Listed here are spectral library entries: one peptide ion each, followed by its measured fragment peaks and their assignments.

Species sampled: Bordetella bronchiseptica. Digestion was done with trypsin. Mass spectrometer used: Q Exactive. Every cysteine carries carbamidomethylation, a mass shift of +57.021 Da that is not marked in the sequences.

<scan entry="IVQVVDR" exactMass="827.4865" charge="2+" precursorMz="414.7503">
<mass_to_charge>185.1652 175.1193 616.3422 488.2832 389.2143 599.3165 715.4111 101.0715 228.1342 213.1599 598.3315 183.1131 110.0719 299.6692 158.0926 273.1196 290.1462 200.1393 129.1027 136.0759 120.0812 182.1292 143.1180 112.0874 116.0709 211.1084 117.1026 147.1128 210.1242 157.1342 341.2191 372.1861 115.0873 327.2030 130.0865 171.1127 215.1028 133.0610 173.1286 463.2641 171.1490 158.0562 458.2355 159.0768 246.1560 309.1921 129.0660 680.3698 155.1184 750.4272 436.2338 102.0554 130.0976 564.2921 141.0658 255.1082 203.0671 113.0715 571.3190 157.1090 183.1487 442.2345 424.2156 731.4070 282.1806 240.1343 127.0868 515.3344 389.1647 211.1438 419.2017 538.2984 104.6206 187.1079 201.1233 666.3276 461.2446 131.0820 143.0823 418.2405 197.1286 212.1032 432.2583 581.3057 129.1124 157.0973 169.0975 138.0913 329.1917 127.0500 157.0614 401.2116 213.0871 375.7167 249.0994 471.2577 660.3595 643.3853 242.1499 708.3845</mass_to_charge>
<relInt>999 949 846 430 324 316 285 267 242 206 195 165 159 151 140 137 135 134 133 133 95 91 88 83 82 66 64 58 58 56 56 56 56 44 44 43 42 40 39 37 35 34 34 34 32 32 30 30 30 29 29 28 28 28 28 27 27 26 25 25 25 23 23 23 22 22 22 22 22 22 22 21 21 21 20 20 19 19 19 19 19 19 19 19 18 18 18 18 18 17 17 17 17 16 16 16 16 16 16 16</relInt>
<ann>"a2" "y1" "y5" "y4" "y3" "y5-NH3" "y6" "Imm-Q" "internal-VQ" "b2" "y5-H2O" "" "" "y5-H2O^2" "y1-NH3" "y2-NH3" "y2" "internal-VQ-CO" "" "" "" "" "" "Imm-R-NH3" "" "" "" "" "" "" "b3" "y3-NH3" "" "internal-VQV" "" "" "internal-VD" "" "" "" "" "" "" "" "" "" "" "" "" "" "" "" "" "" "" "" "" "" "" "y1-H2O" "" "" "" "" "" "" "" "" "" "" "" "" "" "internal-VD-CO" "" "" "" "" "" "" "" "" "" "" "Imm-R" "" "" "" "" "" "" "" "" "" "" "y4-NH3" "" "" "" ""</ann>
</scan>
Probability: 99%

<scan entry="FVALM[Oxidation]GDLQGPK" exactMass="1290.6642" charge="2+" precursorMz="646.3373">
<mass_to_charge>120.0808 219.1486 247.1437 129.1019 136.0755 110.0715 175.1187 157.1335 301.1855 714.3759 318.1821 143.1176 981.5306 797.4176 200.1028 861.4125 244.1644 104.4026 229.1541 185.1644 185.1283 147.1125 954.4316 227.1021 760.4076 1045.5341 130.0860 171.1125 173.1277 183.1489 104.0528 201.1230 102.0549 974.4900 1083.4745 910.5007 199.1067 180.1017 542.3304 429.2466 242.1492 169.1335 219.0792 412.2193 798.4097 215.1389 676.3223 347.1694 631.2802 1273.7220 173.0917 217.0809 197.1287 169.0967 155.0810 246.1543 103.0542 807.3594 200.1384 146.0630 1180.5300 288.2021 216.0970 417.6399 201.0868 159.0909 235.1434 101.0714 187.1442 1215.2802 110.0776 159.0762 213.1585 853.8526 267.1098 1014.4794 1125.5417 104.4089 204.1344 126.0916 104.3849 374.1686</mass_to_charge>
<relInt>999 577 281 237 203 202 202 200 194 192 171 169 161 148 139 136 136 128 117 115 111 111 110 102 100 95 95 91 84 84 83 82 81 81 71 69 68 67 67 66 66 64 64 60 58 53 53 52 49 48 48 48 47 47 46 45 44 44 42 42 40 40 40 40 40 38 37 36 36 35 35 35 35 35 35 34 34 33 33 32 32 32</relInt>
<ann>"Imm-F" "a2" "b2" "y1-H2O" "" "" "" "internal-AL-CO" "y3" "y7" "b3" "internal-VA-CO" "y10-CH4SO" "y8-CH4SO" "" "y8" "y2" "" "" "" "internal-AL" "y1" "" "" "" "y10" "y1-NH3" "internal-VA" "" "" "Imm-M" "" "" "y9" "" "y9-CH4SO" "" "" "y5" "y4" "internal-LQ" "" "" "y4-NH3" "" "" "" "" "" "" "" "" "" "" "internal-GP" "" "" "" "" "" "" "" "" "" "" "" "" "Imm-Q" "" "" "" "" "" "" "" "" "" "" "" "" "" ""</ann>
</scan>
Probability: 99%

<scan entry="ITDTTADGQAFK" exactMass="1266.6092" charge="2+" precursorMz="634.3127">
<mass_to_charge>110.0718 187.1444 239.1142 142.1231 215.1392 175.1194 155.0930 129.1027 1053.4823 550.3002 147.1129 136.0759 211.0099 217.0823 120.0811 736.3625 837.4088 665.3290 938.4551 1154.5319 210.0253 300.1190 322.1883 460.2123 365.2176 294.1812 130.0864 225.0980 101.0714 166.0975 257.1248 115.0870 544.2872 158.0922 369.2249 112.0873 1057.4028 698.3084 195.0874 197.1283 986.3766 319.1717 141.1022 290.1601 351.2142 503.2227 845.4490 373.1836 169.0971 318.1296 104.5761 189.0868 721.3604 129.0661 185.0922 570.3076 519.2250 157.1338 372.1528 211.1199 152.1074 543.2119 325.1146 130.0655 616.2919 535.2494 245.1248 590.2545 169.1340 569.3046 978.4693 312.1547 301.1134 244.0931 183.1505 193.1088 282.1088 171.0764 186.0878 270.1209 171.1129 203.1027 518.2225 448.2161 211.1435 100.0874 306.1926 102.0555 155.0817 1036.4811 180.0773 330.1675 510.2851 145.0967 826.3544 185.1652 283.1447 861.3575 352.1968 221.1035</mass_to_charge>
<relInt>999 410 310 208 208 201 186 181 177 163 159 159 157 153 140 132 127 127 121 113 102 98 97 96 95 93 91 84 75 71 71 67 63 63 63 62 60 59 59 58 58 57 57 56 54 53 52 52 52 51 51 50 50 49 48 47 46 45 45 42 41 41 41 40 40 40 39 39 38 38 38 37 37 36 35 35 35 34 33 33 33 33 32 32 31 31 30 30 29 28 28 28 28 28 28 27 27 26 26 26</relInt>
<ann>"" "a2" "" "" "b2" "" "" "y1-H2O" "y10" "y5" "y1" "" "" "" "Imm-F" "y7" "y8" "y6" "y9" "y11" "" "internal-TDT-H2O" "" "" "y3" "y2" "y1-NH3" "" "Imm-Q" "" "internal-GQA" "" "" "" "" "" "" "" "" "b2-H2O" "" "" "" "" "" "" "" "" "" "internal-TDT" "" "" "" "" "" "" "" "" "internal-ADGQ" "" "" "" "" "" "" "" "" "" "" "" "" "b3-H2O" "internal-DGQ" "internal-ADG" "" "" "" "" "" "" "" "" "" "" "" "" "" "" "" "" "" "b3" "" "" "" "" "" "" "" ""</ann>
</scan>
Probability: 99%

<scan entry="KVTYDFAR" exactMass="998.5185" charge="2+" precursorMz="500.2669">
<mass_to_charge>129.1026 772.3631 393.2250 871.4323 175.1193 183.1496 120.0813 671.3158 508.2526 110.0718 101.1080 136.0761 158.0926 380.1465 237.1234 228.1711 229.1303 210.1597 200.1765 376.1980 211.1444 112.0872 147.1128 130.0869 101.0716 728.3368 853.4250 265.1189 185.1290 116.0710 219.1127 173.1288 881.4219 246.1564 201.1238 102.0555 138.1280 754.3604 185.1657 166.0867 491.2267 115.0871 235.1089 263.1027 145.0970 102.0918 143.0819 186.1242 114.0667 755.3464 197.1293 112.0761 111.0923 113.0714 143.1179 173.0927 279.0979 334.1398 167.1184 127.0868 426.1649 141.1026 784.3914 654.2897 175.1041 753.3557 187.1444 157.1337 104.0169 136.0509 507.2527 491.7592 169.1340 159.0923 783.3867 636.3080 191.1180 312.1560 213.0873</mass_to_charge>
<relInt>999 601 262 240 234 172 119 107 85 80 76 72 66 56 50 50 49 43 40 39 37 34 31 29 27 26 25 25 25 25 25 25 24 23 23 23 23 22 22 21 21 21 21 20 20 17 17 17 17 17 16 16 15 15 15 14 14 14 14 13 13 12 12 12 12 12 12 12 12 11 11 11 11 11 11 10 10 10 10</relInt>
<ann>"" "y6" "y3" "y7" "y1" "" "Imm-F" "y5" "y4" "" "a1" "Imm-Y" "y1-NH3" "internal-TYD" "internal-TY-CO" "b2" "y2-NH3" "b2-H2O" "a2" "y3-NH3" "b2-NH3" "Imm-R-NH3" "" "" "" "" "y7-H2O" "internal-TY" "" "" "internal-FA" "internal-VT-CO" "" "y2" "internal-VT" "" "" "y6-H2O" "" "" "y4-NH3" "" "internal-DF-CO" "internal-DF" "" "" "" "" "" "" "" "" "" "" "" "" "internal-YD" "internal-DFA" "" "" "internal-YDF" "" "" "y5-NH3" "" "" "" "" "" "" "" "precursor-NH3^2" "" "" "" "" "internal-FA-CO" "" ""</ann>
</scan>
Probability: 99%